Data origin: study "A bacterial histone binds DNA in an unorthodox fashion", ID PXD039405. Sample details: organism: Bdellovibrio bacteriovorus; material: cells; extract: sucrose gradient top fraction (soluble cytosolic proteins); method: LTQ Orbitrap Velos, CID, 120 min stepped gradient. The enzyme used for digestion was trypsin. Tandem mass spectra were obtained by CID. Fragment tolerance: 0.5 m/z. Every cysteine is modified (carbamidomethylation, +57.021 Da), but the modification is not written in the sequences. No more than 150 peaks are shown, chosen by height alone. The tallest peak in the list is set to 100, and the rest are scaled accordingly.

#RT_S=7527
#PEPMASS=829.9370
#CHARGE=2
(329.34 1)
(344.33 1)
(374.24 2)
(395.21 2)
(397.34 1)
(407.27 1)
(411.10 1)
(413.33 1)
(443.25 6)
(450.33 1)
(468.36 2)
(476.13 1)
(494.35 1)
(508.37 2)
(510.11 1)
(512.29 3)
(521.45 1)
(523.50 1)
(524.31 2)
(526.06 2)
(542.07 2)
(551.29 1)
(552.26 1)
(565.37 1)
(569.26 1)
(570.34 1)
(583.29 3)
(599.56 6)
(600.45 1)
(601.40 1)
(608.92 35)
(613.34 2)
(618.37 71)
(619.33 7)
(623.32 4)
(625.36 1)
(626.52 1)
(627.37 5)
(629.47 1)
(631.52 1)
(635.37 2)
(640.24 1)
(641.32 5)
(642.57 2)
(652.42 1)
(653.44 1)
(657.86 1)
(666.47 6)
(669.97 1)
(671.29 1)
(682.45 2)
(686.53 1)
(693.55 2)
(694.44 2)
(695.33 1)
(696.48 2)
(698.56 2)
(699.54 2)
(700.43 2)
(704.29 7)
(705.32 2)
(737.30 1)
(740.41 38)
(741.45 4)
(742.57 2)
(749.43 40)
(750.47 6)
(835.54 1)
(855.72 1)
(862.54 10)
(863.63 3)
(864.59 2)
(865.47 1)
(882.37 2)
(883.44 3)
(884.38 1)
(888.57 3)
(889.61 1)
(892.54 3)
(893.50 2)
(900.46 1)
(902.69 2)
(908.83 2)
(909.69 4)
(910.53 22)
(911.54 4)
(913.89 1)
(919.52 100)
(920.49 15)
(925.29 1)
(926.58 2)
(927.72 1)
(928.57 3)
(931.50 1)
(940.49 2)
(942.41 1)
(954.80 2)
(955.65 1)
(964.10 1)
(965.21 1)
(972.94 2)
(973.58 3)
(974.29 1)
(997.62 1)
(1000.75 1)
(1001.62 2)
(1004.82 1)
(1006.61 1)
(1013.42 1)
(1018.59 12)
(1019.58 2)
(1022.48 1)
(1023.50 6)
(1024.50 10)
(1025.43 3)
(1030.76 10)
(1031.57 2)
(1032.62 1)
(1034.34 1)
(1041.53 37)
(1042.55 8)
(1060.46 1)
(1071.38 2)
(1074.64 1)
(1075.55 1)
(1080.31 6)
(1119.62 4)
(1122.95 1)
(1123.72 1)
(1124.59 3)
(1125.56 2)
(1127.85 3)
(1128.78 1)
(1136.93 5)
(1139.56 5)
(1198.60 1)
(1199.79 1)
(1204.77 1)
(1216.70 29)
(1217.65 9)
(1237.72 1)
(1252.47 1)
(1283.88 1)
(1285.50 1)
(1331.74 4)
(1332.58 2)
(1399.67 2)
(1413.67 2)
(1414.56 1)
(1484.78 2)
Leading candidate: VDIDPTVGLMPFQAR (very high, 99%)
Elemental formula: C74H119N19O22S
Cleavages seen: 9 of 14
Protein's organism: Bdellovibrio bacteriovorus
Neutral mass: 1657.859 Da
Residues the ladder does not order: V1-I3, P11-A14
Peak annotations:
m/z 443.25: b4
m/z 512.29: a5
m/z 608.92: y11++
m/z 613.34: a6
m/z 618.37: y5
m/z 619.33: y5 13C
m/z 623.32: b6-H2O
m/z 641.32: b6
m/z 666.47: y12++
m/z 740.41: b7
m/z 741.45: b7 13C
m/z 749.43: y6
m/z 750.47: y6 13C
m/z 862.54: y7
m/z 863.63: y7 13C
m/z 892.54: b9-H2O
m/z 893.50: b9-H2O 13C
m/z 910.53: b9
m/z 911.54: b9 13C
m/z 919.52: y8
m/z 920.49: y8 13C
m/z 1001.62: y9-NH3
m/z 1018.59: y9
m/z 1019.58: y9 13C
m/z 1023.50: b10-H2O
m/z 1024.50: b10-NH3
m/z 1025.43: b10-NH3 13C
m/z 1041.53: b10
m/z 1042.55: b10 13C
m/z 1119.62: y10
m/z 1216.70: y11
m/z 1217.65: y11 13C
m/z 1331.74: y12
m/z 1332.58: y12 13C
m/z 1484.78: b14